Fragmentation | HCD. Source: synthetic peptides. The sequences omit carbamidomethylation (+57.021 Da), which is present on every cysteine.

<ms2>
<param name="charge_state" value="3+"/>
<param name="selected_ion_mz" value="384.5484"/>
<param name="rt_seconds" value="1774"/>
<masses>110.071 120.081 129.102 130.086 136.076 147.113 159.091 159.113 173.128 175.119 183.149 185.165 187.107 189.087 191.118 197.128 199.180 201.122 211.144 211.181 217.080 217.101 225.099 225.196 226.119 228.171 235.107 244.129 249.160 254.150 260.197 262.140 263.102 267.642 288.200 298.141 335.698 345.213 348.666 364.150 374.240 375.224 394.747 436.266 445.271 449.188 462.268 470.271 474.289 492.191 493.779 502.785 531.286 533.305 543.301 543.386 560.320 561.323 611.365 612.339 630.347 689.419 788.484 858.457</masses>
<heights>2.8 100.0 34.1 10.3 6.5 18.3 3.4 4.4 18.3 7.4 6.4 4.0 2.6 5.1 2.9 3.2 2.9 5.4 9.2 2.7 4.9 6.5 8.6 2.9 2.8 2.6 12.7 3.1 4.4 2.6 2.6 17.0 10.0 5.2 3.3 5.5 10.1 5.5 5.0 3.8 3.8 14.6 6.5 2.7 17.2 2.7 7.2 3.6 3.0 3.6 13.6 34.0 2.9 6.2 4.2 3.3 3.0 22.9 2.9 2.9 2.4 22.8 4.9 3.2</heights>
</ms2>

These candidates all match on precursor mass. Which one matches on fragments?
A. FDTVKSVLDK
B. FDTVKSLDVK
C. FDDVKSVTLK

It's A: FDTVKSVLDK. The b and y ions that match come to 13 for A, 11 for B and 5 for C.

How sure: 0.99
Marked peaks:
147.113 y1
262.140 y2
375.224 y3
474.289 y4
561.323 y5
689.419 y6
345.213 y6 2+
788.484 y7
394.747 y7 2+
445.271 y8 2+
502.785 y9 2+
263.102 b2
364.150 b3
129.102 y1-H2O
130.086 y1-NH3
244.129 y2-H2O
436.266 y8-H2O 2+
493.779 y9-H2O 2+
235.107 a2
159.113 internal SV-CO
173.128 internal TV-CO
187.107 internal SV
189.087 internal DT-CO
201.122 internal TV
217.080 internal DT
228.171 internal VK
120.081 F immonium